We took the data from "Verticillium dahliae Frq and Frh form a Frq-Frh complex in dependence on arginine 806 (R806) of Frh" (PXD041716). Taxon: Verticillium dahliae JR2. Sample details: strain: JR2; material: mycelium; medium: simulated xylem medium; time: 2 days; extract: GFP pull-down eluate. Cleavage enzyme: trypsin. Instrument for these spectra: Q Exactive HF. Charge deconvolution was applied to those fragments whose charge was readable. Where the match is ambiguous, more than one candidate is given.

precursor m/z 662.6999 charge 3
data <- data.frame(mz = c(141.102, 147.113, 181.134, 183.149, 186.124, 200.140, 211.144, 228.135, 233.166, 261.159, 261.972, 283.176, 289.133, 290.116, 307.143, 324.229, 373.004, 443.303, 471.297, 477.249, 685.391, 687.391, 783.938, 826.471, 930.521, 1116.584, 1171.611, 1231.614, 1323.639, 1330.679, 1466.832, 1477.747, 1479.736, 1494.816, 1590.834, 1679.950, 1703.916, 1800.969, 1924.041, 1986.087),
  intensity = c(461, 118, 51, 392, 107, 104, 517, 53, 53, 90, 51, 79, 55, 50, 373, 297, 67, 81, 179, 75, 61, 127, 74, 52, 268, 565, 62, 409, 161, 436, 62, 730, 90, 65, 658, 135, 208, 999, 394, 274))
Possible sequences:
1. [+57.0215]-KPIIFVDGESRPLGIC[+57.0215]K - 90%
PTMs: carbamidomethylation on the N-terminus and carbamidomethylation on C16 | Error: +0.5 ppm | Bonds covered: 13 of 16 | Neutral mass: 1985.078 Da | Order taken from the database: G8-E9, S10-R11, P12-L13
Ions assigned: y1 147.113, y2 307.143, y4 477.249, y6 687.391, y8 930.521, y10 1116.584, y11 1231.614, y12 1330.679, y13 1477.747, y14 1590.834, y15 1703.916, y16 1800.969, b1 186.124, b2 283.176, b14^2 783.938, b15 1679.950, y2-H2O 289.133, y2-NH3 290.116, precursor 1986.087, internal-PI-CO 183.149, internal-PI 211.144, internal-IF-CO 233.166, internal-IF 261.159, internal-PII 324.229, internal-PIIF 471.297, internal-PIIFVD 685.391